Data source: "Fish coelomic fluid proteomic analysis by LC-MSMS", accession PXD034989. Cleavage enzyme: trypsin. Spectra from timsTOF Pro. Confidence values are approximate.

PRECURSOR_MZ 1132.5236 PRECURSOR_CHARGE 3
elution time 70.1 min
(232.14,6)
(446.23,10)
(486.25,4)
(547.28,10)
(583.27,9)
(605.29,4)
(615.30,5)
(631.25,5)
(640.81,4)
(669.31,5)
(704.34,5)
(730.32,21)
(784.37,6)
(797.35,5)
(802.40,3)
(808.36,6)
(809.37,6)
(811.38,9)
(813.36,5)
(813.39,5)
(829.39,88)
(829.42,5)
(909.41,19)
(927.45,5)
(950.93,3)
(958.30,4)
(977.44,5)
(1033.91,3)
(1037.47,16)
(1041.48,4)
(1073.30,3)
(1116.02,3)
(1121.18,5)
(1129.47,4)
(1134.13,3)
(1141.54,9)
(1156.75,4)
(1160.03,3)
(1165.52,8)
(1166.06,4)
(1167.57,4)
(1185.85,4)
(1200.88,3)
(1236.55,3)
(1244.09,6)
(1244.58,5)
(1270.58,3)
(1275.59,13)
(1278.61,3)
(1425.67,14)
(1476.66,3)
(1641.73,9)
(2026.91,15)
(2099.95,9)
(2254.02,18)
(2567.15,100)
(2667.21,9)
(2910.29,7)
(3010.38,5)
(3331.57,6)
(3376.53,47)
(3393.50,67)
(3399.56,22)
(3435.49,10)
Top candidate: VTGEVEDVPSQEVQEQDTFLQQTM[+15.9949]NTDVGR
Assignment confidence: 0.99
Monoisotopic mass: 3394.5471 Da; Explained intensity: 56%; Cleavages seen: 17 of 29; Precursor neutral mass: 3394.549 Da
Peak identities: 2567.15 y(22), 829.39 b(8), 730.32 b(7), 909.41 y(8), 1037.47 y(9), 2026.91 y(17), 1425.67 y(12), 1275.59 y(22)-NH3++, 446.23 y(4), 547.28 y(5), 811.38 b(8)-H2O, 1141.54 b(11), 2099.95 b(19)-H2O, 583.27 y(10)++, 1641.73 y(14), 1165.52 y(10), 2910.29 y(25), 232.14 y(2), 808.36 y(7), 615.30 b(6), 704.34 y(12)-H2O++, 669.31 internal-PSQEVQ, 486.25 b(5), 1270.58 b(12), 1278.61 y(11)